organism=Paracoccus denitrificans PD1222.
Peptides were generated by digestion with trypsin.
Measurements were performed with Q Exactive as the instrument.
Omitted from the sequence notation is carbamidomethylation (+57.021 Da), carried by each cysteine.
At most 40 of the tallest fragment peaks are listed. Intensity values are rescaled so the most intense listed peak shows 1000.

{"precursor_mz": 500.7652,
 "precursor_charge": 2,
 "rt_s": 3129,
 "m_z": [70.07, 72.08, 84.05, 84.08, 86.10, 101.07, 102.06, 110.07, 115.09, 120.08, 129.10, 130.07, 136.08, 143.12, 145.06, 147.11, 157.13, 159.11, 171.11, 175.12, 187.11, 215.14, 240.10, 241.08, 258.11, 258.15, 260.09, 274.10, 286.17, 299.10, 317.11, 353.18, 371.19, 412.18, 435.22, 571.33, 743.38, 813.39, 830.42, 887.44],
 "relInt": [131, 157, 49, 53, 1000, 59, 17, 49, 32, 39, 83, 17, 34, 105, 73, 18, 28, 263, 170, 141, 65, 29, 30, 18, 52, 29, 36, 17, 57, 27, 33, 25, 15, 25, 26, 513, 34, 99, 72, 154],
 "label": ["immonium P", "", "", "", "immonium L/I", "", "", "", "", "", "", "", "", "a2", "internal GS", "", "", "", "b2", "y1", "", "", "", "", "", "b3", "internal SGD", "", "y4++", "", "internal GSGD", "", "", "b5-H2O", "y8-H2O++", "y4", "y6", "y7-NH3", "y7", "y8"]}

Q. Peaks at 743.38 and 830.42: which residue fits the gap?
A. The two peaks differ by 87.04; this matches serine (S), residue mass 87.03.

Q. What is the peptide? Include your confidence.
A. {"LGSGDPWLR": "confident, 99%"}